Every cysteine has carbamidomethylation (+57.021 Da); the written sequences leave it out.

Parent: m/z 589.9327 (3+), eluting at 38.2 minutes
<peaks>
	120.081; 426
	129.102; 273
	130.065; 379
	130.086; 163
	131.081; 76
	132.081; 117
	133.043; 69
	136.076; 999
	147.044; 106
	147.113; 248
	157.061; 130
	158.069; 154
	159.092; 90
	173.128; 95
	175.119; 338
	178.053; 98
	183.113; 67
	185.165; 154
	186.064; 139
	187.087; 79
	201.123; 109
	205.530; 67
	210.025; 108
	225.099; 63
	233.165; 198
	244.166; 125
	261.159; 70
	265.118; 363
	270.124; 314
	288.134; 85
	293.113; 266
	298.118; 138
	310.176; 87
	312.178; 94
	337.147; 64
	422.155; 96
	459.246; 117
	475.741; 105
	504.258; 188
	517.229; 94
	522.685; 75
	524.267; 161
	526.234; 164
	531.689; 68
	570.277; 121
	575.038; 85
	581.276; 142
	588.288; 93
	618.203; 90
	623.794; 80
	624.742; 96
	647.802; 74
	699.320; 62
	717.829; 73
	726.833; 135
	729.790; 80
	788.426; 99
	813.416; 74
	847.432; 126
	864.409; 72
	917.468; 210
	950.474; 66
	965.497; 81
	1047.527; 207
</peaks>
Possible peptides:
* EWGTSCPHDFLGAYK	secure
Calculated monoisotopic mass: 1766.7723 Da; Explained intensity: 37%; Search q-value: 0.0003; Source protein: Uncharacterized protein C1orf50 (C1orf50, Q9BV19); Protein's organism: Homo sapiens; Neutral mass: 1766.776 Da
Annotation: 120.081 = imm F | 129.102 = y1-H2O | 130.086 = y1-NH3 | 133.043 = imm C(cam) | 136.076 = imm Y | 147.113 = y1 | 159.092 = imm W | 288.134 = a2 | 298.118 = b2-H2O | 310.176 = y2 | 475.741 = y8++ | 524.267 = y9++ | 647.802 = y11++ | 717.829 = y13-H2O++ | 726.833 = y13++ | 813.416 = y7 | 950.474 = y8 | 1047.527 = y9

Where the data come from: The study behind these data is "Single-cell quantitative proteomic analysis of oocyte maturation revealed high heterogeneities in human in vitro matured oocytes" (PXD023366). The sample comes from Homo sapiens. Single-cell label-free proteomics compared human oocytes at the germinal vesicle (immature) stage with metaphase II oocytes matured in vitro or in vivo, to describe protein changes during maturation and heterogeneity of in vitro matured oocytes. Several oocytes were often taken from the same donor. Recorded for this sample: material: oocyte (single cell); time: germinal vesicle stage; treatment: none (immature). Proteolysis: trypsin. Spectra from Q Exactive HF, fragmentation method HCD.